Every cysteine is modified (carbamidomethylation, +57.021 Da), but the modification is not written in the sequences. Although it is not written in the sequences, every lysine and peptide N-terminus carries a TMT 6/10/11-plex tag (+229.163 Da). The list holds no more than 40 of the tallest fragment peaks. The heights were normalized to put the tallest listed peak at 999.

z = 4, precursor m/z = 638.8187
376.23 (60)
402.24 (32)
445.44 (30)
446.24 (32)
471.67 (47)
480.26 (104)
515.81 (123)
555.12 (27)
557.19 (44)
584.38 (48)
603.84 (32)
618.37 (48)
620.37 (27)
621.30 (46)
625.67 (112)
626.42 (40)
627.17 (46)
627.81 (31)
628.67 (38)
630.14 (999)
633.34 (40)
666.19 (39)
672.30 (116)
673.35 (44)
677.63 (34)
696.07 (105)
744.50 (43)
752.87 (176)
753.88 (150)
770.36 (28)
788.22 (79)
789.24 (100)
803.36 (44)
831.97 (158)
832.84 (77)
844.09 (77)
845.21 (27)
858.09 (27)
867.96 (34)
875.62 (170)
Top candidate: TIIDMSSANGVDYVIMGM[Oxidation]PHR, about even or TIIDMSSANGVDYVIM[Oxidation]GMPHR, about even
Protein match: 2-oxoglutarate dehydrogenase complex component E1 (Ogdh, Q60597); Location: 292-312; Taxon: Mus musculus
What each peak is (first sequence):
376.23 (60) ?
402.24 (32) ?
445.44 (30) ?
446.24 (32) ?
471.67 (47) ?
480.26 (104) ?
515.81 (123) ?
555.12 (27) ?
557.19 (44) b3
584.38 (48) ?
603.84 (32) ?
618.37 (48) ?
620.37 (27) ?
621.30 (46) ?
625.67 (112) ?
626.42 (40) ?
627.17 (46) ?
627.81 (31) ?
628.67 (38) ?
630.14 (999) ?
633.34 (40) ?
666.19 (39) ?
672.30 (116) b4
673.35 (44) b4+i
677.63 (34) ?
696.07 (105) y12²⁺
744.50 (43) ?
752.87 (176) y13²⁺
753.88 (150) ?
770.36 (28) ?
788.22 (79) ?
789.24 (100) ?
803.36 (44) b5
831.97 (158) y15²⁺
832.84 (77) ?
844.09 (77) ?
845.21 (27) ?
858.09 (27) ?
867.96 (34) ?
875.62 (170) y16²⁺

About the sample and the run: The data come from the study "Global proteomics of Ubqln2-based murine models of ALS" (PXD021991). The study's record names Homo sapiens and Mus musculus. Conditions of this sample: material: hippocampus; tmt channels: Ubqln2 knockout and wild type littermates mixed; method: TMT10-plex SPS-MS3, Orbitrap Fusion; fraction: 1. Proteins were cut into peptides with trypsin. Fragmentation = CID. Fragments were measured at unit resolution, so match them within 0.5 m/z.